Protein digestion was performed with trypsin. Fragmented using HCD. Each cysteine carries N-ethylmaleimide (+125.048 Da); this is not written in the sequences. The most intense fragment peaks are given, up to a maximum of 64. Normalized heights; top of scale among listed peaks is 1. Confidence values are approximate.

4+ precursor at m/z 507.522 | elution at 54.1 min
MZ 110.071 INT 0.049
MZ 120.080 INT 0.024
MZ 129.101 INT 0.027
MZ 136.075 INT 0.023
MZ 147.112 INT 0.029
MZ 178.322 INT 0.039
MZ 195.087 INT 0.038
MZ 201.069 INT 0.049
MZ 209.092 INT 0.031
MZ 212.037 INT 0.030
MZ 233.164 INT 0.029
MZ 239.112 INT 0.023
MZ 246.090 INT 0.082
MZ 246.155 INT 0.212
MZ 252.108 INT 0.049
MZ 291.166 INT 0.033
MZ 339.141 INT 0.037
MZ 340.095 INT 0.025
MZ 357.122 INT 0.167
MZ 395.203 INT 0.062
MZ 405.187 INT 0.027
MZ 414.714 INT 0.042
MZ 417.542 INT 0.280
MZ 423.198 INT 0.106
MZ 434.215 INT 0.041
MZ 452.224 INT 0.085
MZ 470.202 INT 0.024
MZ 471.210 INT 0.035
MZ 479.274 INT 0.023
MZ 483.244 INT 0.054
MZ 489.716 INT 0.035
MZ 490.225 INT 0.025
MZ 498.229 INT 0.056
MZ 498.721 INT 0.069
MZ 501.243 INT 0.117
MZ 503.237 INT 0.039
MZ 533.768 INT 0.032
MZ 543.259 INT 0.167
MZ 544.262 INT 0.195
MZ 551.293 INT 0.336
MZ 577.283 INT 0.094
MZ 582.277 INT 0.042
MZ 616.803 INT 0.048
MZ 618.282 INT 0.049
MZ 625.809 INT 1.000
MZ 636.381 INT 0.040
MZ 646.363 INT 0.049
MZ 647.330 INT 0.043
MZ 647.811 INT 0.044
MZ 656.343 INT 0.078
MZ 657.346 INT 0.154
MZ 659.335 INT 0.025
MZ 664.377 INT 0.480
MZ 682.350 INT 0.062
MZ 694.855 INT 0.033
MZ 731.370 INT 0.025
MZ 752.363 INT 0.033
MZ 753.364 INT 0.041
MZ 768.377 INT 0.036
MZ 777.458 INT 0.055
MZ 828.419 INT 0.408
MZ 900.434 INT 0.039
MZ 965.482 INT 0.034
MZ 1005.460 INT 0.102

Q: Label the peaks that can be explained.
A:
  246.155 y2
  490.225 y4
  618.282 y5
  731.370 y6
  828.419 y7
  414.714 y7²⁺
  965.482 y8
  483.244 y8²⁺
  533.768 y9²⁺
  577.283 y10²⁺
  625.809 y11²⁺
  417.542 y11³⁺
  682.350 y12²⁺
  252.108 b2
  339.141 b3
  452.224 b4
  551.293 b5
  664.377 b6
  777.458 b7
  616.803 y11-H2O²⁺
  434.215 b4-H2O
  646.363 b6-H2O
  636.381 a6
  239.112 int. TH
  423.198 int. PSTH
  110.071 immonium H

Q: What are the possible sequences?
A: NHSLVLLPSTHPLQEDAR [very high]

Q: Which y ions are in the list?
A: y2, y4, y5, y6, y7, y8, y9, y10, y11 and y12.

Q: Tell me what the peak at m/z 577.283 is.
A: The ion observed at m/z 577.283 is y10²⁺. It represents the last 10 residues (STHPLQEDAR), charge 2+.

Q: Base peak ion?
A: The peak at m/z 625.809 is y11²⁺: the last 11 residues (PSTHPLQEDAR), charge 2+.

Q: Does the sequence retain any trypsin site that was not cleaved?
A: Zero missed sites.